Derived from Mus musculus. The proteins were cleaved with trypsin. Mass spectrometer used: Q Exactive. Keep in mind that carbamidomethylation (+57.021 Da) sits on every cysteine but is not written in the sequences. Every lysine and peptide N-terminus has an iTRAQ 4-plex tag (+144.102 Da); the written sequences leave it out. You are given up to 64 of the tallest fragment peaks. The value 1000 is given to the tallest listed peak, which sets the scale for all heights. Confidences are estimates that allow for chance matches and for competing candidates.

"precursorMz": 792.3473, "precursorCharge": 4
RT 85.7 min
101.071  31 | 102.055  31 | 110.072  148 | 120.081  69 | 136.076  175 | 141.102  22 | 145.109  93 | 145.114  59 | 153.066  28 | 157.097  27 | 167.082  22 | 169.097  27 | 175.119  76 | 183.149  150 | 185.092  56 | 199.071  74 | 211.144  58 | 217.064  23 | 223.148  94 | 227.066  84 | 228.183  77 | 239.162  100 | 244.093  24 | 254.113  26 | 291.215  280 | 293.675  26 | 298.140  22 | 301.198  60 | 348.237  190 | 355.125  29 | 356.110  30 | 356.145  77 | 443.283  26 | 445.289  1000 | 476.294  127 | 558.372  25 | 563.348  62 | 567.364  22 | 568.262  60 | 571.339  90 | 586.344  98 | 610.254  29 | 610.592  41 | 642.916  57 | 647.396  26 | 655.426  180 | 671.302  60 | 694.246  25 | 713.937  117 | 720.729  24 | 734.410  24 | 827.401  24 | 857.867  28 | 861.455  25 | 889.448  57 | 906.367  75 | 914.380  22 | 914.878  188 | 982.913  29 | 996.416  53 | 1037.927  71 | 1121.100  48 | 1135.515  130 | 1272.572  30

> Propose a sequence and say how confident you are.
GRLDSSEMDHS(+79.97)ENEDYTM(+15.99)SSPLPGK
Estimated confidence: 0.98
Alternatives: none in contention

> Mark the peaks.
102.055 is imm. E, 110.072 is imm. H, 136.076 is imm. Y, 145.109 is intact tag, 157.097 is internal SP-CO, 167.082 is internal SP-H2O, 183.149 is internal PL-CO, 185.092 is internal SP, 211.144 is internal PL, 223.148 is y3++, 244.093 is internal EN, 291.215 is y1+, 293.675 is b4++, 348.237 is y2+, 445.289 is y3+, 558.372 is y4+, 568.262 is b9++, 586.344 is b4+, 642.916 is b15+++, 655.426 is y5+, 671.302 is b11-H3PO4++, 861.455 is a7+, 889.448 is b7+, 914.878 is b15-H3PO4++, 996.416 is b16-H3PO4++, 1135.515 is b9+, 1272.572 is b10+

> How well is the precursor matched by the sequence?
Calc. m/z 792.3451, error +2.8 ppm.